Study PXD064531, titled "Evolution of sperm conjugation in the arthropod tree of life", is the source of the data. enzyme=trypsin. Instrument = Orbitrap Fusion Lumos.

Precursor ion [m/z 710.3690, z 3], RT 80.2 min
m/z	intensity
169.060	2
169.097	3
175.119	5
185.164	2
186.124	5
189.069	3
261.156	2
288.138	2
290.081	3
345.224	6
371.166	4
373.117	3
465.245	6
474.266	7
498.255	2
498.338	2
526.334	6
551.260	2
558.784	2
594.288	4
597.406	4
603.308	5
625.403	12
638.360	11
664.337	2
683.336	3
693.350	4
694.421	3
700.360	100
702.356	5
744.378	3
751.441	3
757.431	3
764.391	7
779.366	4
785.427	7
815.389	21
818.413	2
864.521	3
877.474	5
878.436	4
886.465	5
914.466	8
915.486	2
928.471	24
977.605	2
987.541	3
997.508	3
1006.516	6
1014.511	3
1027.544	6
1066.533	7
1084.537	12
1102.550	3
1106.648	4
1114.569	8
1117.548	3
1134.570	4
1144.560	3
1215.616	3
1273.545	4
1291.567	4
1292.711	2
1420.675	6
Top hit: [Carbamidomethyl]-GIKGLVC[Carbamidomethyl]ETSVLDPEEGIR - uncertain, 45%; else GIK[Carbamidomethyl]GLVC[Carbamidomethyl]ETSVLDPEEGIR - outside chance, 25%; else other - outside chance, 30%
Same sequence; the site is what is uncertain.
Assignments (best match): 175.119 [y1]; 345.224 [y3]; 474.266 [y4]; 603.308 [y5]; 700.360 [y6]; 815.389 [y7]; 928.471 [y8]; 1027.544 [y9]; 1114.569 [y10]; 1215.616 [y11]; 526.334 [b5]; 625.403 [b6]; 785.427 [b7]; 914.466 [b8]; 1102.550 [b10]; 683.336 [y6-NH3]; 878.436 [y16-H2O 2+]; 997.508 [b9-H2O]; 1084.537 [b10-H2O]; 498.338 [a5]; 597.406 [a6]; 186.124 [int(KG)]; 290.081 [int(C[Carbamidomethyl]E)]